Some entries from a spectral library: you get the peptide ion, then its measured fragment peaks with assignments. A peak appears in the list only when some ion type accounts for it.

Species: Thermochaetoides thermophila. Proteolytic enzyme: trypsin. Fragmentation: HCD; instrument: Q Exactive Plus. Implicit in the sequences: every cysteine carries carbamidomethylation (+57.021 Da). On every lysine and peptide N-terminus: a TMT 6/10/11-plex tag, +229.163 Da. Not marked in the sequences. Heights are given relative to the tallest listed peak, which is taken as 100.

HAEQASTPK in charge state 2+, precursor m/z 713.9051
110.0706  10 <H immonium> / 230.1693  81 <cleaved tag>
339.2326  13 <a1> / 367.2270  57 <b1>
438.2658  41 <b2> / 473.3266  100 <y2>
567.3093  43 <b3> / 574.3729  20 <y3>
661.4056  20 <y4> / 695.3644  22 <b4>
704.9026  27 <prec-H2O^2+> / 705.3951  29 <prec-NH3^2+>
732.4427  37 <y5> / 766.4028  22 <b5>
843.4789  10 <y6-NH3> / 853.4342  22 <b6>
860.5029  27 <y6> / 936.4717  14 <b7-H2O>
954.4810  35 <b7> / 989.5430  30 <y7>
1060.5776  83 <y8>
Estimated probability: 0.99

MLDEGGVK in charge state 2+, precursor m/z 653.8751
230.1696  100 <cleaved tag> / 333.2147  18 <a1>
361.2095  42 <b1> / 376.2746  62 <y1>
474.2938  18 <b2> / 532.3647  45 <y3>
589.3212  64 <b3> / 589.3861  34 <y4>
644.8715  14 <prec-H2O^2+> / 718.3635  22 <b4>
718.4299  60 <y5> / 775.3826  11 <b5>
832.4030  15 <b6> / 833.4601  37 <y6>
903.4819  8 <a7> / 931.4742  22 <b7>
946.5416  46 <y7>
Estimated probability: 0.99